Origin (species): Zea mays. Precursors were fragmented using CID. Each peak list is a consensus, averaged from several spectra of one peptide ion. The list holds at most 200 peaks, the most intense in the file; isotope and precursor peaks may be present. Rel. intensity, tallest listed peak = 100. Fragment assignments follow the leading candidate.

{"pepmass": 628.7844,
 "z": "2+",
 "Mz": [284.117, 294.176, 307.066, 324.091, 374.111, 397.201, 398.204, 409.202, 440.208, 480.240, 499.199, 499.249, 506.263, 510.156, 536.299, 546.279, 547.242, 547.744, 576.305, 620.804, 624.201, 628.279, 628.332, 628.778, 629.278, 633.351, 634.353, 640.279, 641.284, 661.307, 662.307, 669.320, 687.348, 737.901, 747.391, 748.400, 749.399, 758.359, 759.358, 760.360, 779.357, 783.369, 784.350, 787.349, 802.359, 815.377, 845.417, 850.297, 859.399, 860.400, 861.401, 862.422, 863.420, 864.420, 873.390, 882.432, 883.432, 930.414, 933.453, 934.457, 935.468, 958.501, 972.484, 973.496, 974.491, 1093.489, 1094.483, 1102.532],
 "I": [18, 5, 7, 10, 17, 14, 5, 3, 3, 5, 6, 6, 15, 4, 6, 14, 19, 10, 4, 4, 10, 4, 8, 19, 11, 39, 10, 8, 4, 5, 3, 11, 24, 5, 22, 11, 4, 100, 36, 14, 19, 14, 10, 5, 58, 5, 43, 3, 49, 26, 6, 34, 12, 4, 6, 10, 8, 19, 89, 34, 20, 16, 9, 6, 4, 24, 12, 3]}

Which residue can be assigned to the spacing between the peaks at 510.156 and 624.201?
That is a gap of 114.045, so it matches asparagine (N) (residue mass 114.043).

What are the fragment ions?
294.176 (y2+), 536.299 (y4+), 633.351 (y5+), 747.391 (y6+), 862.422 (y7+), 933.453 (y8+), 1093.489 (y9+), 547.242 (y9++), 324.091 (b2+), 510.156 (b4+), 624.201 (b5+), 850.297 (b7+), 628.778 (parent++), 547.744 (y9++ isotope), 629.278 (parent++ isotope), 634.353 (y5+ isotope), 748.400 (y6+ isotope), 749.399 (y6+ 2nd isotope), 863.420 (y7+ isotope), 864.420 (y7+ 2nd isotope), 934.457 (y8+ isotope), 935.468 (y8+ 2nd isotope), 1094.483 (y9+ isotope)

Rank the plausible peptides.
  YC[+57.0215]ADNPELFK [firm]